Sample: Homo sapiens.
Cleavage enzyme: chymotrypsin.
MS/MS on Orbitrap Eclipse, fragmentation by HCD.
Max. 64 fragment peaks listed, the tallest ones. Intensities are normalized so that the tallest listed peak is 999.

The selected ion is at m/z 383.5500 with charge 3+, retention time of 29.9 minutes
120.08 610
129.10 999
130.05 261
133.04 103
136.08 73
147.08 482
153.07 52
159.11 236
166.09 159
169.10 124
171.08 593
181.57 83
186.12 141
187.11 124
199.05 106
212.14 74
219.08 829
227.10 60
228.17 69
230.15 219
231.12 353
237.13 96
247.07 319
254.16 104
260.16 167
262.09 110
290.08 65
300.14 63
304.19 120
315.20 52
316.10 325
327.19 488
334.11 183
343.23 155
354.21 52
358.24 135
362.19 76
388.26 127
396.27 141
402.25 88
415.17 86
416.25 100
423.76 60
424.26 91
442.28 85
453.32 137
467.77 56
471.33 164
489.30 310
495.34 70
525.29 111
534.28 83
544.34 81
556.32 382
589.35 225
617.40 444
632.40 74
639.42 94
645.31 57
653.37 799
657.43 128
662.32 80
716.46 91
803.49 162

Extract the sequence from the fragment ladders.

Precursor m/z 383.5500 at 3+ works out to 1147.628 Da neutral mass.

y ions in order from the C-terminus, measured from water plus a proton (19.018):
y1 147.08: +128.06 = Q
y2 260.16: +113.08 = L/I
y3 388.26: +128.10 = K
y4 489.30: +101.04 = T
y5 617.40: +128.10 = K
y6 716.46: +99.06 = V
y7 803.49: +87.03 = S
Final y -> MH+: 345.15 = a gap, not read here

Result: [gap 345.15]SVKTKLQ, incomplete where a mass is shown. L = Leu or Ile.

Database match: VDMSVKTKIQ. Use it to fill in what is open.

345.15 = VDM (calculated 345.136)
Whole peptide: calculated 1147.627 Da, measured 1147.628.

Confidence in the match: near certain, 99%
Peaks accounted for:
y1-NH3: 130.05
y1: 147.08
a2: 187.11
y2: 260.16
y3: 388.26
y7(2+): 402.25
b4-H2O: 415.17
y8(2+): 467.77
y4: 489.30
y9(2+): 525.29
y5: 617.40
y6: 716.46
y7: 803.49